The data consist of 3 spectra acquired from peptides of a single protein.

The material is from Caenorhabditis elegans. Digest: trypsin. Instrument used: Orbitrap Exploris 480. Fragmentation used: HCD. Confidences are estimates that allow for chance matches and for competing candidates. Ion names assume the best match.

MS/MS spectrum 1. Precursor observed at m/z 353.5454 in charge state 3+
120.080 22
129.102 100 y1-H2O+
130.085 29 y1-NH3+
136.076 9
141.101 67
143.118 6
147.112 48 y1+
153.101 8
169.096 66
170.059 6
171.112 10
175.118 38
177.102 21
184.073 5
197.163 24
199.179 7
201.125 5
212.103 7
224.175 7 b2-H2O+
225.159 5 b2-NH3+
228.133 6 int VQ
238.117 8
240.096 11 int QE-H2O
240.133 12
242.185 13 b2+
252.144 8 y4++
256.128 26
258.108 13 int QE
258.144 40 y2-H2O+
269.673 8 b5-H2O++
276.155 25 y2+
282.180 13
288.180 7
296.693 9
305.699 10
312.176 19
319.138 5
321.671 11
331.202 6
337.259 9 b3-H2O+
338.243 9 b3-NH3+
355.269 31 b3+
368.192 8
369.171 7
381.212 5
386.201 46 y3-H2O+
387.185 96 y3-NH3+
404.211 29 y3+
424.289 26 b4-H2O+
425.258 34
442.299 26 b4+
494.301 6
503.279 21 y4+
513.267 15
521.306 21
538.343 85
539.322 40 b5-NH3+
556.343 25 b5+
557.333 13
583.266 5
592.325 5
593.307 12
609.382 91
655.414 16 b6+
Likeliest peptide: KLLSNVQEK - 99%

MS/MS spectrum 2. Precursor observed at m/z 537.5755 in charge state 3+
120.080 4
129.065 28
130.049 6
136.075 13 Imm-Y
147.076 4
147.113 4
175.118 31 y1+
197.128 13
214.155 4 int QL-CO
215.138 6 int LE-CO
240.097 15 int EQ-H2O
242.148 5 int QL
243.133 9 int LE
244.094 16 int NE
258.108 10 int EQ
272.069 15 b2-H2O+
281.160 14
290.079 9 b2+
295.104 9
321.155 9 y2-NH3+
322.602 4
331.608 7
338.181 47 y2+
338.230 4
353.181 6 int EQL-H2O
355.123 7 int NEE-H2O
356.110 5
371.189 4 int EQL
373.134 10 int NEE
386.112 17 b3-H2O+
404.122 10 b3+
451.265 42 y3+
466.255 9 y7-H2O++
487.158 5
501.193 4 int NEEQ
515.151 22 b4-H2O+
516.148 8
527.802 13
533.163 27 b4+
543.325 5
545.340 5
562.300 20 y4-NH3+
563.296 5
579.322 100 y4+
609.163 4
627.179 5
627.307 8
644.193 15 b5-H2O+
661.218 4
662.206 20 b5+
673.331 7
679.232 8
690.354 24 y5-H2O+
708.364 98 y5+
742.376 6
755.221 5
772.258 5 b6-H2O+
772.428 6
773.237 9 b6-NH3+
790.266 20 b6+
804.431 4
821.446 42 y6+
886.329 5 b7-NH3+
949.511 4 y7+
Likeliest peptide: EC[Carbamidomethyl]NEEQLEQIYR - 99%

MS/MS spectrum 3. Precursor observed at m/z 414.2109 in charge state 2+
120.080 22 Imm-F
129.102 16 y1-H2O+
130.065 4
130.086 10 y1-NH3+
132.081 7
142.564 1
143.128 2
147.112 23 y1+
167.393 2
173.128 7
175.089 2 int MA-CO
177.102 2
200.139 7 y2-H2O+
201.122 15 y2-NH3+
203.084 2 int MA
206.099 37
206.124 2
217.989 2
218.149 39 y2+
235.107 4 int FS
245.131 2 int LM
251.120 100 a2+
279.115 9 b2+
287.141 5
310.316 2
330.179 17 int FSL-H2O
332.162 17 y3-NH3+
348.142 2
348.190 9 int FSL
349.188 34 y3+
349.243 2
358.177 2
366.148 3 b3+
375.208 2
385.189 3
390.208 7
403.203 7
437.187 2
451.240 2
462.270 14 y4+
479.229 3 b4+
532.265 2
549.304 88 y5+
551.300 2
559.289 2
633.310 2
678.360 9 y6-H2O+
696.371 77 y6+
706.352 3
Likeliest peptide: MFSLMAK - 99%

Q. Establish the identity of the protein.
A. Vitellogenin-6 (vit-6, P18948).